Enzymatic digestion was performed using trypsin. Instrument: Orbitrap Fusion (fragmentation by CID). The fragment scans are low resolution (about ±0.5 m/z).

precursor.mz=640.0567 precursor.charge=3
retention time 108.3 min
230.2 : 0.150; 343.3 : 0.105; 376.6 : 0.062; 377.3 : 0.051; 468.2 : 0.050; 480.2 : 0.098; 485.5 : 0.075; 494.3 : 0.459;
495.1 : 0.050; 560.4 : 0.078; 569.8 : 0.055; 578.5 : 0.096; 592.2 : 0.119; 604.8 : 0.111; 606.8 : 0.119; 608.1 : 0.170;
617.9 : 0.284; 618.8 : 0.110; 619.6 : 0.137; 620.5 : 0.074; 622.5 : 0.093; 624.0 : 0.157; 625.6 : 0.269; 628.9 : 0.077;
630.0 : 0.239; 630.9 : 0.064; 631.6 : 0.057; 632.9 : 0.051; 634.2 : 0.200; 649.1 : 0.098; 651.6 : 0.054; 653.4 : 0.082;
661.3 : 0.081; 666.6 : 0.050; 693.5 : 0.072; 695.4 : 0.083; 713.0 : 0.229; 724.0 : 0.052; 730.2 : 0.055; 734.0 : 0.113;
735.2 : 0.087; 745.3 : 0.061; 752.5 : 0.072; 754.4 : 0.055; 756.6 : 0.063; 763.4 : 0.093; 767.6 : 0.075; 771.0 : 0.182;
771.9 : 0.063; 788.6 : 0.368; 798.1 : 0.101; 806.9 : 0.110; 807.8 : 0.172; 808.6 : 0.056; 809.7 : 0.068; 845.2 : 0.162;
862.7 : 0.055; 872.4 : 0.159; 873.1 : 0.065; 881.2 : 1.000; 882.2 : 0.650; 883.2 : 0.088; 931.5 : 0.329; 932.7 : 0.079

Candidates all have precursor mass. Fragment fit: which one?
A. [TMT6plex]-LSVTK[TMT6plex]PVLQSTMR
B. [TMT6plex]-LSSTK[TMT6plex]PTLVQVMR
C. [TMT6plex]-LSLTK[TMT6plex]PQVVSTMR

Answer: A
A count of matched b and y ions gives 15 for A, 7 for B and 8 for C.

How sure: 99%
Peak identities:
- b1, 343.3
- y4, 494.3
- y5, 622.5
- precursor-H2O+++, 634.2
- b8++, 649.1
- y10++, 695.4
- b9++, 713.0
- b10++, 756.6
- y12++, 788.6
- b11-H2O++, 798.1
- b11++, 806.9
- y8, 931.5
- y8 M+1, 932.7